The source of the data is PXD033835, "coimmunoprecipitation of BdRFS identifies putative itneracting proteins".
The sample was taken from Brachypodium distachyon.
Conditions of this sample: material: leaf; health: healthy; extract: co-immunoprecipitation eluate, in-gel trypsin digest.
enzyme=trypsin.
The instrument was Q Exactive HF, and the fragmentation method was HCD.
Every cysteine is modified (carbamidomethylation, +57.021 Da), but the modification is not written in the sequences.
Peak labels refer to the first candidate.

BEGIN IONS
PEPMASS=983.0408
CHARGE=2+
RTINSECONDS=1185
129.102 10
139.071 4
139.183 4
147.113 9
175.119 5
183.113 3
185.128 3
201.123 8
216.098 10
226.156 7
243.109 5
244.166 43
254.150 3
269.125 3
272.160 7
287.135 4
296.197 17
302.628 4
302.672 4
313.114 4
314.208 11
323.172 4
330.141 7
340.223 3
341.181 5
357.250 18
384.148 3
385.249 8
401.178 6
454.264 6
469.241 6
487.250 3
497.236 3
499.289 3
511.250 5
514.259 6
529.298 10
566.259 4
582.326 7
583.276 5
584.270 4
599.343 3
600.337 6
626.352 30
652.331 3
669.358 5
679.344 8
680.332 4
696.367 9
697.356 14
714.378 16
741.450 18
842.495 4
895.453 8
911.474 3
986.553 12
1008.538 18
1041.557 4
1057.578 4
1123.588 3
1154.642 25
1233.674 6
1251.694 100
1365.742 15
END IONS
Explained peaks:
* 147.113 = y1
* 244.166 = y2
* 357.250 = y3
* 741.450 = y7
* 842.495 = y8
* 986.553 = y10
* 529.298 = y11²⁺
* 1154.642 = y12
* 1251.694 = y13
* 626.352 = y13²⁺
* 1365.742 = y14
* 201.123 = b2
* 314.208 = b3
* 385.249 = b4
* 600.337 = b6
* 714.378 = b7
* 129.102 = y1-H2O
* 226.156 = y2-H2O
* 340.223 = y3-NH3
* 1233.674 = y13-H2O
* 183.113 = b2-H2O
* 296.197 = b3-H2O
* 454.264 = b5-H2O
* 582.326 = b6-H2O
* 696.367 = b7-H2O
* 697.356 = b7-NH3
* 185.128 = internal LA
* 216.098 = internal SQ
* 243.109 = internal QN
* 254.150 = internal SLA-H2O
* 269.125 = internal ASQ-H2O
* 272.160 = internal SLA
* 287.135 = internal ASQ
* 323.172 = internal PPAG
* 330.141 = internal SQN
* 401.178 = internal ASQN
* 511.250 = internal PPAGST
Likeliest peptide: LSLASQNPPAGSTPSTVLPK
Confidence: 99%
Mods: none; Chemical formula: C86H145N23O29; Monoisotopic mass: 1964.0579 Da; Explained intensity: 79%; Bonds covered: 13 of 19; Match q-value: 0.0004; Source protein: RRM domain-containing protein (LOC100839550, I1H3N2); Measured neutral mass: 1964.067 Da